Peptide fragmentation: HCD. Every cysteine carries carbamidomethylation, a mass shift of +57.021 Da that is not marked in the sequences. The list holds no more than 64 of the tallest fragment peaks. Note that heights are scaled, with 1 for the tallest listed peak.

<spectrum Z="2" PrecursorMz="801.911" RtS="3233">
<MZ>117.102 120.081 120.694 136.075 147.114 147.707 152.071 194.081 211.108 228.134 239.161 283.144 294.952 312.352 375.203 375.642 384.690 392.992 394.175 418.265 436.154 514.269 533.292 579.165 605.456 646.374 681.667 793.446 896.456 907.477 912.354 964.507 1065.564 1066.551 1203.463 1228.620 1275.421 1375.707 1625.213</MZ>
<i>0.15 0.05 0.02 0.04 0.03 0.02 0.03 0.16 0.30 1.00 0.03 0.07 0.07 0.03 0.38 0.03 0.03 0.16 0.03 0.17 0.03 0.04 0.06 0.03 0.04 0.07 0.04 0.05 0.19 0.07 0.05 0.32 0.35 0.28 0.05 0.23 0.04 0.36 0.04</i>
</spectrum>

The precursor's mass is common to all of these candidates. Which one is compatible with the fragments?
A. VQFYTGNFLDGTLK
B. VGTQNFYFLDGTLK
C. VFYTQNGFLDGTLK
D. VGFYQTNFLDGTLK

It's A: VQFYTGNFLDGTLK. Match counts for b and y ions: 12 for A, 5 for B, 6 for C and 6 for D.

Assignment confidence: firm, 99%
Assigned peaks:
imm F: 120.081
imm Y: 136.075
y1: 147.114
b2-NH3: 211.108
b2: 228.134
b3: 375.203
y4: 418.265
y5: 533.292
y6: 646.374
y7: 793.446
y8: 907.477
y9: 964.507
y10: 1065.564
y11: 1228.620
y12: 1375.707